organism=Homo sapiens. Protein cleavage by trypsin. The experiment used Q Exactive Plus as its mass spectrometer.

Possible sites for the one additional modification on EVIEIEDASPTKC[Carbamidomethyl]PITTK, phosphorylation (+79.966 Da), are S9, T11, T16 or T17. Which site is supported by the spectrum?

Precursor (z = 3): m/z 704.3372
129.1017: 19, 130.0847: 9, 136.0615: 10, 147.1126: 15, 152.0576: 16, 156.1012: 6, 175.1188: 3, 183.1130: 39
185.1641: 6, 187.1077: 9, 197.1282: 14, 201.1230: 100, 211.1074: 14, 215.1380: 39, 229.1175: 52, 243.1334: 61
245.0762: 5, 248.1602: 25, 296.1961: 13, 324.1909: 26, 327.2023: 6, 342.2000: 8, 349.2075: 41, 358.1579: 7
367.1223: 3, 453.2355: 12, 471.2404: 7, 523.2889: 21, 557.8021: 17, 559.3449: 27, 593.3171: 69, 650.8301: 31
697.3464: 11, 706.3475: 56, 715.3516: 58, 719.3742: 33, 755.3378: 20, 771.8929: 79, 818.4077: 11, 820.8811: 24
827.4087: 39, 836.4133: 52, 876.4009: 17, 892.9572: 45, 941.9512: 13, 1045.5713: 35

S9 is the modified position, so the peptide reads EVIEIEDAS[Phospho]PTKC[Carbamidomethyl]PITTK. The ions y9^2 at 523.2889 and y9 at 1045.5713 fit S9 and not T11. Take y3 at 349.2075, y6 at 719.3742 and y9 at 1045.5713: this evidence fits S9 and not T16. A modification at S9 accounts for y3 at 349.2075, y6 at 719.3742 and y9 at 1045.5713, whereas one at T17 does not.

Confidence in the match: 99%
Fragment assignments: y1 +K = 147.1126, y2 +T = 248.1602, y3 +T = 349.2075, y5 +PI = 559.3449, y6 +C[Carbamidomethyl] = 719.3742, y9 +PTK = 1045.5713, y9^2 = 523.2889, y14^2 = 820.8811, y16^2 +IE = 941.9512, b2 +EV = 229.1175, b3 +I = 342.2000, b4 +E = 471.2404, y1-H2O = 129.1017, y1-NH3 = 130.0847, y10-H3PO4^2 = 557.8021, y11-H3PO4^2 = 593.3171, y12-H3PO4^2 = 650.8301, y13-H3PO4^2 = 715.3516, y13-H2O^2 = 755.3378, y14-H3PO4^2 = 771.8929, y15-H3PO4^2 = 836.4133, y15-H2O^2 = 876.4009, y16-H3PO4^2 = 892.9572, b2-H2O = 211.1074, b3-H2O = 324.1909, b4-H2O = 453.2355, a2 = 201.1230, int IT-H2O = 197.1282, int IT = 215.1380, int IE = 243.1334, int ED = 245.0762, int PTK = 327.2023, int IED = 358.1579